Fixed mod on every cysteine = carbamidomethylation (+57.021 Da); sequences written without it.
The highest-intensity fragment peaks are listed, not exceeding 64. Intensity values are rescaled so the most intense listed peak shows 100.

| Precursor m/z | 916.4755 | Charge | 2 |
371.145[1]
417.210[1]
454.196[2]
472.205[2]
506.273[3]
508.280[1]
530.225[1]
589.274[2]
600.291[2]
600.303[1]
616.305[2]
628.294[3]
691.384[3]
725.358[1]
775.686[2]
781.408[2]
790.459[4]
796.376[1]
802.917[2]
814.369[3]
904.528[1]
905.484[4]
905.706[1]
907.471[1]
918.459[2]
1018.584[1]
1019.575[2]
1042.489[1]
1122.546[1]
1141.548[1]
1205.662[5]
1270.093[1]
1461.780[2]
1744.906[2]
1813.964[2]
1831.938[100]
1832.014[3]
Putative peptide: SPGETGVWLDVGKPYAR
Confidence: 99%
PTMs: none | Formula: C83H126N22O25 | Bonds covered: 9 of 16 | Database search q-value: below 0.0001 | Measured neutral mass: 1830.936 Da | Order not shown by the fragments: P2-E4, G6-V7, G12-K13, P14-R17
Fragment ions: 454.196 is b5-H2O+ | 472.205 is b5+ | 506.273 is y4+ | 600.303 is a7+ | 628.294 is b7+ | 691.384 is y6+ | 790.459 is y7+ | 796.376 is b8-H2O+ | 814.369 is b8+ | 905.484 is y8+ | 907.471 is prec-H2O++ | 1018.584 is y9+ | 1042.489 is b10+ | 1141.548 is b11+ | 1461.780 is y13+ | 1744.906 is y16+ | 1831.938 is prec+

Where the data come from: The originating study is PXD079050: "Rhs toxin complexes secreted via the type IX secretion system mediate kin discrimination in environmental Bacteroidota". The sample was taken from Chryseobacterium nematophagum. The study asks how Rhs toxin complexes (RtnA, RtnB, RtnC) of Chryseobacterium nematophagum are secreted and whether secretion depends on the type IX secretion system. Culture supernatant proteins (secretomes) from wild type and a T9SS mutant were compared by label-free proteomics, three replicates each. Recorded for this sample: material: culture supernatant (secreted proteins); time: overnight culture; extract: TCA precipitation. Enzymatic digestion was performed using trypsin. What were the spectra measured on? timsTOF HT.